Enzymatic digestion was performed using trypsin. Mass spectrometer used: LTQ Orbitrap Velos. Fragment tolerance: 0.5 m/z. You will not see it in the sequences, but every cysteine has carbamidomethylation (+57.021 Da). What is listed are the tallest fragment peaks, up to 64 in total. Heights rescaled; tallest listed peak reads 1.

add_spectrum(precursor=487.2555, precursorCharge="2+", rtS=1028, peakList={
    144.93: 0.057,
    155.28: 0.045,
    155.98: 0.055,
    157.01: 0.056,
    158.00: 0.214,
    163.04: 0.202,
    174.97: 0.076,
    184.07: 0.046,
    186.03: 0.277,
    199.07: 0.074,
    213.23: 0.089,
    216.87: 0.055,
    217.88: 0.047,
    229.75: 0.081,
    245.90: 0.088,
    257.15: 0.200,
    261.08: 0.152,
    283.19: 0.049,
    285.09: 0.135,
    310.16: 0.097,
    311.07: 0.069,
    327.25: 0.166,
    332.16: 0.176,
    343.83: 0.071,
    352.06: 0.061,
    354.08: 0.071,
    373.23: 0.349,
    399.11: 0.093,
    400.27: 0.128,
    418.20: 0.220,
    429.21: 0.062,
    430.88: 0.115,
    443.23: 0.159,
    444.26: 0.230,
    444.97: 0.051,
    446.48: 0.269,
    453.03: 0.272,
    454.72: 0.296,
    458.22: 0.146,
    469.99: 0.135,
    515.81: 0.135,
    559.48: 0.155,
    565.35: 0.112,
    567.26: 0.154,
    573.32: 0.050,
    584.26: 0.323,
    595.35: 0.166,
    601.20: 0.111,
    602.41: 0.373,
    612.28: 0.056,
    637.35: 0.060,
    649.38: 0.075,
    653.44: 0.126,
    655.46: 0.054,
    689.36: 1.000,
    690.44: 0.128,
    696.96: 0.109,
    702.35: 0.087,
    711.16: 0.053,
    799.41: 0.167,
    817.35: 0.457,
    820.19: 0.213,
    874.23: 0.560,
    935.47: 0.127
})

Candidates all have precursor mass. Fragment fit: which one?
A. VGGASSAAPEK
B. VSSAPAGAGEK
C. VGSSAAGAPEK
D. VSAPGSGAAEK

A, VGGASSAAPEK.

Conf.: confident
Interpreted peaks: y3 = 373.23, y4 = 444.26, y6 = 602.41, y7 = 689.36, y9 = 817.35, b2 = 157.01, b4 = 285.09, b8 = 601.20, a4 = 257.15, a8 = 573.32, y9-H2O or a10 = 799.41, y7 M+1 = 690.44